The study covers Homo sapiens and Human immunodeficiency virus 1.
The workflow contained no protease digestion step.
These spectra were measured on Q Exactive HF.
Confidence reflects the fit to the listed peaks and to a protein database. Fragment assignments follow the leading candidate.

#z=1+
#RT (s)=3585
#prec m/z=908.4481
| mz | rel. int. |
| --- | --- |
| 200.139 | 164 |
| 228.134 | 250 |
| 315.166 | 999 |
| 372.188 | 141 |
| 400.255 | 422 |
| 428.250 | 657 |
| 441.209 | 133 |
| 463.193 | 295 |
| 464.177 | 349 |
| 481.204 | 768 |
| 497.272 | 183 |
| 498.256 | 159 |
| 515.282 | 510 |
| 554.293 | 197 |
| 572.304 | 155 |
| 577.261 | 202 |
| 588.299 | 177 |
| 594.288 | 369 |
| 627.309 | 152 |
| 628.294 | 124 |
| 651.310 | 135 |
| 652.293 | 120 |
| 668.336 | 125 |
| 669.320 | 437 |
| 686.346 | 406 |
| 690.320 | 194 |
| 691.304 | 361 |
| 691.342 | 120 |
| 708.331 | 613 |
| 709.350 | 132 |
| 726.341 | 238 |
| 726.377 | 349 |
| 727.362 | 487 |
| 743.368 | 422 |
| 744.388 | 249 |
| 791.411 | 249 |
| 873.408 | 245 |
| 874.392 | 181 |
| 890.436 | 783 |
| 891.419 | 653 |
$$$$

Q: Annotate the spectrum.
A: 481.20 y5+ | 594.29 y6+ +I | 708.33 y7+ +N | 315.17 b3+ +SIN | 428.25 b4+ +I | 515.28 b5+ +S | 572.30 b6+ +G | 686.35 b7+ +N | 743.37 b8+ +G | 463.19 y5-H2O+ | 464.18 y5-NH3+ | 577.26 y6-NH3+ | 690.32 y7-H2O+ | 691.30 y7-NH3+ | 497.27 b5-H2O+ | 498.26 b5-NH3+ | 554.29 b6-H2O+ | 668.34 b7-H2O+ | 669.32 b7-NH3+ | 726.34 b8-NH3+ | 400.26 a4+ | 890.44 p-H2O+ | 891.42 p-NH3+ | 200.14 internal IN-CO | 228.13 internal IN | 372.19 internal NISG

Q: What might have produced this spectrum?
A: {"SINISGNGF": 0.99}

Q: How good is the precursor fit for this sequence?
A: Compared with the calculated m/z (908.4472), the error amounts to +1.0 ppm.

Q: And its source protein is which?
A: Transcription factor Sp1 (SP1, P08047, Homo sapiens), residues 777 to 785.

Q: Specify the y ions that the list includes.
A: y5, y6 and y7.

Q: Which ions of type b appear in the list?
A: b3, b4, b5, b6, b7 and b8.